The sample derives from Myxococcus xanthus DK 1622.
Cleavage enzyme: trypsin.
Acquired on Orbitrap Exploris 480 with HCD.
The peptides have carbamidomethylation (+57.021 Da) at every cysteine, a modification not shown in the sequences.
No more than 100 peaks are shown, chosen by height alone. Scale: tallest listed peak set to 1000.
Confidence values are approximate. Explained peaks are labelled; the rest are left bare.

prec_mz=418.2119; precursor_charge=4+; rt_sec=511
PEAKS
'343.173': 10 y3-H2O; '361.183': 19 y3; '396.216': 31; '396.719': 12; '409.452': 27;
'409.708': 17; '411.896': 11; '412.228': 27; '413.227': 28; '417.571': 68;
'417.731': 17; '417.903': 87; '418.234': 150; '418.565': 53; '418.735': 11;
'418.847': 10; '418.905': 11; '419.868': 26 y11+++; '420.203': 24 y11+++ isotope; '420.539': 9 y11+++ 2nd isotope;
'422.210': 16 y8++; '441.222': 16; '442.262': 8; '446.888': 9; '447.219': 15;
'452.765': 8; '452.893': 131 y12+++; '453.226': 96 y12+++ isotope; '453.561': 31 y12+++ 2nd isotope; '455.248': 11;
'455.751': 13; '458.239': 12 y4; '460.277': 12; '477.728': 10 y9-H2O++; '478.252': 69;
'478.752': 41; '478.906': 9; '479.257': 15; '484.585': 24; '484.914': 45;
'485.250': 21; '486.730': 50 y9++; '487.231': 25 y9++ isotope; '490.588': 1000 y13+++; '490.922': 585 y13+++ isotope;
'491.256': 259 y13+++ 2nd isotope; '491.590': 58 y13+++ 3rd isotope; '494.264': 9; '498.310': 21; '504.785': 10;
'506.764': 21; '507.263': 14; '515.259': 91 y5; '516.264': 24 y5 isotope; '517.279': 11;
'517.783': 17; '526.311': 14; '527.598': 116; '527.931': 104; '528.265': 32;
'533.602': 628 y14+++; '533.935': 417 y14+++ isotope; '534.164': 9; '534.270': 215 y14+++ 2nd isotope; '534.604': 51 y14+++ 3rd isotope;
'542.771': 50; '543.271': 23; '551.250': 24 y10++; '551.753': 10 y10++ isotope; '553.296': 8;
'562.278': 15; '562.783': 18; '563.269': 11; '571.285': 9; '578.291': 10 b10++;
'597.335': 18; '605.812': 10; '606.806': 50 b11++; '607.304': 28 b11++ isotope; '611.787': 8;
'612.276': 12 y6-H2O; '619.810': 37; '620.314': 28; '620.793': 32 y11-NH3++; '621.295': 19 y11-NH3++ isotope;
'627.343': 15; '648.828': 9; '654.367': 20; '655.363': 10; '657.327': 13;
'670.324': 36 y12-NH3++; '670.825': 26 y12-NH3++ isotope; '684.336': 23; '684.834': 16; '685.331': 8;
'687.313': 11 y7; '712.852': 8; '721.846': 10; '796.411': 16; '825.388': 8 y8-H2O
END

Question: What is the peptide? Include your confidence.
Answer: AEIVREERGDGPEGR
How sure: 99%
Next best: -